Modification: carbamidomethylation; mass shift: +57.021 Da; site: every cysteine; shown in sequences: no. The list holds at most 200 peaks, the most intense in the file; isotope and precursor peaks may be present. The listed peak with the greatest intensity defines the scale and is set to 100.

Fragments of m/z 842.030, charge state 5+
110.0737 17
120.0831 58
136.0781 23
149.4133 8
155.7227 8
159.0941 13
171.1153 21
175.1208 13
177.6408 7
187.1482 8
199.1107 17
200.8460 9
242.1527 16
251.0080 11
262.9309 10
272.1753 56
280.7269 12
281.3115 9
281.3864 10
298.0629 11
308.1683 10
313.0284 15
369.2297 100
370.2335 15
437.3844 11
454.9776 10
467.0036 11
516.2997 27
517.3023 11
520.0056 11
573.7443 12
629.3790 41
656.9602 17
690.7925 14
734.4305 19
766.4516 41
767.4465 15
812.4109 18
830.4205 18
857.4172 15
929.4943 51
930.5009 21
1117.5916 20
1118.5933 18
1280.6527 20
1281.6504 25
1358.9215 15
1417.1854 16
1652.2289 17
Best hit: [+42.0106]-TPFQVEQVAQLLTGSPELQLQFSNDIYSTYHLFPPR
Conf.: 60%
Other possibilities: another sequence or form 40%
Peak labels: imm H at 110.0737, imm F at 120.0831, imm Y at 136.0781, internal VA at 171.1153, y1 at 175.1208, internal QL at 242.1527, y2 at 272.1753, y3 at 369.2297, y3 iso1 at 370.2335, y4 at 516.2997, y4 iso1 at 517.3023, y5 at 629.3790, y6 at 766.4516, y7 at 929.4943, y7 iso1 at 930.5009, y9 at 1117.5916, y9 iso1 at 1118.5933, y10 at 1280.6527, y10 iso1 at 1281.6504

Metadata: Sample source (organism): Homo sapiens. The digest was prepared with trypsin. The technique used to fragment the peptides was HCD.